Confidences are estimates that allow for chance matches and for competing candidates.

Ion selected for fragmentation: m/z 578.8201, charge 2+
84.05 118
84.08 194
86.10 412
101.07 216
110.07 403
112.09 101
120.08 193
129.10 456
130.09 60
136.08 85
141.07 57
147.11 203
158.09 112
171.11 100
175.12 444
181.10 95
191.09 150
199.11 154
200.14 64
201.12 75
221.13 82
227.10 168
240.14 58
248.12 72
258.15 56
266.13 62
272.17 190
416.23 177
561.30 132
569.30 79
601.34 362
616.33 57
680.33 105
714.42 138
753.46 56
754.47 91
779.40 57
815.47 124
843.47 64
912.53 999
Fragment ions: 175.12: y1 +R; 416.23: y4 +PGS; 601.34: y6 +GK; 714.42: y7 +L; 815.47: y8 +T; 912.53: y9 +P; 158.09: y1-NH3; 227.10: b2-H2O; 171.11: internal LG; 181.10: internal TP-H2O; 199.11: internal TP; 84.08: K-NH3 immonium; 86.10: L/I immonium; 112.09: R-NH3 immonium
Suggested sequence: [Acetyl]-TTPTLGKPGSR [99%]
PTMs: acetylation on the N-terminus; Elemental formula: C49H85N15O17; Monoisotopic mass: 1155.6248 Da; Intensity explained: 52%; Bond coverage: 6 of 10; Protein's organism: Streptomyces rimosus; Order not fixed by the main ion series: T1-T2, G6-K7, P8-S10

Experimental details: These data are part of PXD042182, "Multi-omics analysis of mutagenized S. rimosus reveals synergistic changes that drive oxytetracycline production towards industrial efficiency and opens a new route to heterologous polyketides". In terms of species, the sample is from Streptomyces rimosus subsp. rimosus. The peptides result from digestion with trypsin. Instrument used: Q Exactive HF. Fragment peaks have been charge-reduced to 1+ wherever their charge could be determined.